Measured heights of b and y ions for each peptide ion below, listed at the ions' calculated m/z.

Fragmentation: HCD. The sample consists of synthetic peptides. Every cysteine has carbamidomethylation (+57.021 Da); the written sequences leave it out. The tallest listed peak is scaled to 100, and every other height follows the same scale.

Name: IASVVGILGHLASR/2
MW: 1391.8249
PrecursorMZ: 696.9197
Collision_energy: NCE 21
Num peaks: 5
604.859 33 y12++
640.353 100 y6+
753.437 67 y7+
923.542 100 y9+
1022.611 33 y10+

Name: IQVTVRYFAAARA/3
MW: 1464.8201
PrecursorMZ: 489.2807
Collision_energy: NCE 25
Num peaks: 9
242.150 18 b2+
341.218 2 b3+
388.230 1 y4+
459.267 3 y5+
463.254 2 y8++
512.788 2 y9++
563.312 24 y10++
612.846 100 y11++
676.875 31 y12++

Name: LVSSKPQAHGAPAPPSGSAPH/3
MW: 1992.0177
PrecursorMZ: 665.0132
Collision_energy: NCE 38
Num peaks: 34
156.077 64 y1+
213.160 32 b2+
253.130 100 y2+
300.192 5 b3+
324.167 7 y3+
326.656 17 y7++
375.182 49 y8++
411.199 5 y4+
468.220 8 y5+
474.767 4 b9++
503.277 11 b10++
515.319 2 b5+
538.796 10 b11++
555.252 13 y6+
591.786 2 y13++
622.841 6 b13++
652.305 35 y7+
739.860 5 y16++
749.358 69 y8+
811.467 4 b8+
820.395 4 y9+
835.436 1 b18++
847.424 2 y18++
890.940 2 y19++
917.448 16 y10+
948.526 2 b9+
988.485 2 y11+
1005.548 2 b10+
1045.506 6 y12+
1076.585 5 b11+
1182.565 3 y13+
1244.675 4 b13+
1253.602 2 y14+
1478.714 1 y16+

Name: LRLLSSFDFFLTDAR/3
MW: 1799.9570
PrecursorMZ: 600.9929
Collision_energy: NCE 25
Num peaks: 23
175.119 2 y1+
246.156 25 y2+
270.192 2 b2+
288.161 6 y5++
361.183 17 y3+
361.695 10 y6++
435.229 7 y7++
462.231 81 y4+
466.764 16 b8++
496.361 9 b4+
540.298 12 b9++
575.315 100 y5+
583.393 5 b5+
613.832 12 b10++
670.425 12 b6+
720.898 2 b12++
722.383 58 y6+
817.493 10 b7+
869.452 15 y7+
932.520 56 b8+
984.479 10 y8+
1079.588 43 b9+
1226.657 18 b10+

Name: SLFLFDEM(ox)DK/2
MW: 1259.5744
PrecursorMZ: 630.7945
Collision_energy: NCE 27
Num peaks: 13
201.123 49 b2+
262.140 2 y2+
348.192 53 b3+
400.660 2 y6++
409.175 5 y3+
457.202 2 y7++
461.276 7 b4+
530.736 14 y8++
538.218 10 y4+
653.245 27 y5+
800.313 100 y6+
913.397 51 y7+
1060.466 47 y8+

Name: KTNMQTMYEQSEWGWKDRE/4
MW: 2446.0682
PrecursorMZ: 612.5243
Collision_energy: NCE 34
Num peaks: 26
148.060 61 y1+
302.150 7 b5++
304.162 39 y2+
344.193 7 b3+
352.673 12 b6++
369.174 5 y8+++
395.696 18 y6++
419.188 29 y3+
475.233 21 b4+
488.735 36 y7++
547.283 43 y4+
553.257 7 y8++
596.773 54 y9++
603.292 36 b5+
660.802 37 y10++
704.340 57 b6+
725.323 37 y11++
733.363 27 y5+
790.384 100 y6+
806.855 79 y12++
835.380 36 b7+
872.375 9 y13++
976.464 52 y7+
998.443 7 b8+
1105.506 21 y8+
1192.538 30 y9+